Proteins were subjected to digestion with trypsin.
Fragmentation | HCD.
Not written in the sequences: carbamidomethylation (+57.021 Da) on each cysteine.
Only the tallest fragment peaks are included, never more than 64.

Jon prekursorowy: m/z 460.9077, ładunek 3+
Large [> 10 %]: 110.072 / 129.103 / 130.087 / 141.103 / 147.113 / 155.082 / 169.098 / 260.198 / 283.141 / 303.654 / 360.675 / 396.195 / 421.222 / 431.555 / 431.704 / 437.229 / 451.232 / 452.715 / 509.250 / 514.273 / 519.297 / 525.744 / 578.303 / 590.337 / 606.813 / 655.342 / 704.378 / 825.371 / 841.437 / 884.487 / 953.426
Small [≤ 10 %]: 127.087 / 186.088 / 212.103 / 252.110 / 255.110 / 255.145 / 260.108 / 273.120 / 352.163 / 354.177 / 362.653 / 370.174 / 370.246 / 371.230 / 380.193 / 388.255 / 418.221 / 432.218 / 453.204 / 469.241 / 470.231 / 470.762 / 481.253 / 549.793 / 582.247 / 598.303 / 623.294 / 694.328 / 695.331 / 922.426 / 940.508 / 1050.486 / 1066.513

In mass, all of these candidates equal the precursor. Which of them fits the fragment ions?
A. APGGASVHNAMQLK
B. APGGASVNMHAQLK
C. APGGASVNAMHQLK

Best fit: A
Looking at matched b and y ions, we get 18 for A, 16 for B and 15 for C.

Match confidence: confident
Peak labels: 147.113 is y(1)+; 260.198 is y(2)+; 388.255 is y(3)+; 519.297 is y(4)+; 590.337 is y(5)+; 704.378 is y(6)+; 841.437 is y(7)+; 421.222 is y(7)++; 940.508 is y(8)+; 514.273 is y(9)++; 549.793 is y(10)++; 578.303 is y(11)++; 606.813 is y(12)++; 655.342 is y(13)++; 437.229 is y(13)+++; 169.098 is b(2)+; 283.141 is b(4)+; 354.177 is b(5)+; 396.195 is b(9)++; 129.103 is y(1)-H2O+; 130.087 is y(1)-NH3+; 370.246 is y(3)-H2O+; 371.230 is y(3)-NH3+; 598.303 is y(12)-NH3++; 141.103 is a(2)+; 255.145 is a(4)+; 127.087 is int. PG-CO; 155.082 is int. PG; 186.088 is int. NA; 212.103 is int. PGG; 252.110 is int. HN; 260.108 is int. MQ; 273.120 is int. GGAS; 370.174 is int. PGGAS; 469.241 is int. PGGASV; 110.072 is Imm-H